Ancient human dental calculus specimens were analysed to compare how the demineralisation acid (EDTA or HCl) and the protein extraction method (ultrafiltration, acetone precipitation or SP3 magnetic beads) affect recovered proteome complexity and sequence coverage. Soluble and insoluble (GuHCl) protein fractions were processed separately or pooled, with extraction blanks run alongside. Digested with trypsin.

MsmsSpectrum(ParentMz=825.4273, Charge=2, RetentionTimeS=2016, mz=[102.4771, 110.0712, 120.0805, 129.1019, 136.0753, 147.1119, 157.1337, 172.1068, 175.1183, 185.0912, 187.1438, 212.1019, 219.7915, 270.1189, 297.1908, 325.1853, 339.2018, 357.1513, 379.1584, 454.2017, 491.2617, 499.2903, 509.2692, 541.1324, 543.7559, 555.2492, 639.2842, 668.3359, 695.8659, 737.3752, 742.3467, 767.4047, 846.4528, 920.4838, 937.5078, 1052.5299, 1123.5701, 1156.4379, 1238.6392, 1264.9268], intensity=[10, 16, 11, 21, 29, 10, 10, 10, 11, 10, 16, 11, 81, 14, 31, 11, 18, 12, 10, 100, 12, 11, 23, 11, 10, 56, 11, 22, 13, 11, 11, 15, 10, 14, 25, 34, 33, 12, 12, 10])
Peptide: TTGPGLADGIVITPSHN
Reliability: almost certain, 99%
Next best: n/a
Calculated mass: 1648.8420 Da
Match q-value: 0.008
Observed mass: 1648.840 Da
Order not shown by the fragments: T1-G3, P4-L6, G9-I10, H16-N17
Peak identities: 110.07 -> imm(H); 185.09 -> b2-18; 212.10 -> internal GPG; 270.12 -> y2; 325.19 -> internal GPGL; 339.20 -> internal PGLA; 357.15 -> y3; 454.20 -> y4; 509.27 -> b6-18; 555.25 -> y5; 668.34 -> y6; 695.87 -> y14^2+; 767.40 -> y7; 920.48 -> y9-17; 937.51 -> y9; 1052.53 -> y10; 1123.57 -> y11